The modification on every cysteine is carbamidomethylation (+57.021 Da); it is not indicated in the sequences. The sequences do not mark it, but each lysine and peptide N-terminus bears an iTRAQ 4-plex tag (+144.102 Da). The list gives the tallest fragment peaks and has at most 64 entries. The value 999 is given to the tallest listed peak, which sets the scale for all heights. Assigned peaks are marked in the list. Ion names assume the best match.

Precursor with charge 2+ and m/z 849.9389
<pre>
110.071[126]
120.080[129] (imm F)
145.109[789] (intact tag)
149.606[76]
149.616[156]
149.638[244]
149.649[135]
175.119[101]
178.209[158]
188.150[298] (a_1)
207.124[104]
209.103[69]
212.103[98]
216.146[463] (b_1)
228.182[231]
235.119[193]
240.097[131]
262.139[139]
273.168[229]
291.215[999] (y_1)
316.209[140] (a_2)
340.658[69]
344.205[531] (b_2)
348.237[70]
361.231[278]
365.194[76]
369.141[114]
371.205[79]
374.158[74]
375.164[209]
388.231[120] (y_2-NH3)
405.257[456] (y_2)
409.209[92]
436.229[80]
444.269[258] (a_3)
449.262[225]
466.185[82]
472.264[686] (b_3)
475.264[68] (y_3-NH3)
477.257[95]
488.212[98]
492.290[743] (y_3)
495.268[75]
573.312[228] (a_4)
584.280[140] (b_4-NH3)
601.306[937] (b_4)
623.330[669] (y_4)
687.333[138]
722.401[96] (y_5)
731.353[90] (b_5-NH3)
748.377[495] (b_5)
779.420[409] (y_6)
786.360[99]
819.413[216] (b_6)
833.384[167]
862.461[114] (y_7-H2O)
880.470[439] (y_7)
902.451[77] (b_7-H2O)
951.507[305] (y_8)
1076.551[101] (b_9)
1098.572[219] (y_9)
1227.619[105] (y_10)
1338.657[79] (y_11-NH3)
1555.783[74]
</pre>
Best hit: AQQEFATGVMSNK
Confidence: very high
Competing matches: nothing close
Theoretical neutral mass: 1697.8650 Da
Mass error: -1.1 ppm
Intensity explained: 70%
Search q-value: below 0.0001
Species: Mus musculus
Observed mass: 1697.863 Da
Order not fixed by the main ion series: none

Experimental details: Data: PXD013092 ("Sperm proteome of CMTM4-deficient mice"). The sample was prepared from Mus musculus. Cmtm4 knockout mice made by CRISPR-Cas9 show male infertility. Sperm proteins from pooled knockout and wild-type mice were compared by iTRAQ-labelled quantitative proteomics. Recorded for this sample: material: sperm; itraq mix: Cmtm4 knockout and wild type. Protein digestion was performed with trypsin. Spectra were acquired on Q Exactive.